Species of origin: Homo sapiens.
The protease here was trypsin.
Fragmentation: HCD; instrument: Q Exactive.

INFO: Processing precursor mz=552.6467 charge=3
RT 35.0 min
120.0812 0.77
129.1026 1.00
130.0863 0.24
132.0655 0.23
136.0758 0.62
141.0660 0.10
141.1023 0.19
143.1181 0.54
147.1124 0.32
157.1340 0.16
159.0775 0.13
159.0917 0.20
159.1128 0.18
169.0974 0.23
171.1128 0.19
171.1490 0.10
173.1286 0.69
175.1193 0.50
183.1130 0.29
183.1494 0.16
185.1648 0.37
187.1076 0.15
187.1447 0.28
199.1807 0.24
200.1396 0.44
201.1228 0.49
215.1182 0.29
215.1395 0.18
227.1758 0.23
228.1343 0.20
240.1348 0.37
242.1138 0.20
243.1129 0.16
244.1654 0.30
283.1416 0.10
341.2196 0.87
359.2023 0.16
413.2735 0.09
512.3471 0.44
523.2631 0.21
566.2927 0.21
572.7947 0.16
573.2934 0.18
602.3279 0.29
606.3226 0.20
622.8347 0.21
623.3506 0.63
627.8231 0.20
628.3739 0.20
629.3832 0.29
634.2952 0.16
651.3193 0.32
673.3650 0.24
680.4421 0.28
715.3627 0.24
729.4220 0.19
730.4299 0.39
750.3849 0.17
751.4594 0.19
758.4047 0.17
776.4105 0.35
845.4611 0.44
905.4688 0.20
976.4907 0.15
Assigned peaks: y(1)-H2O (129.1026) | y(1)-NH3 (130.0863) | y(1) (147.1124) | a(1) (159.1128) | b(3) (413.2735) | b(4) (512.3471) | y(11)++ (572.7947) | y(11)++ M+1 (573.2934) | b(6) (680.4421) | b(7) (751.4594) | y(7)-H2O (758.4047) | y(7) (776.4105) | y(8) (905.4688) | y(9) (976.4907)
Plausible peptides:
1. K(+58.01)LLVPAAEGEDSLKK - toss-up, 40%
2. anything else - toss-up, 60%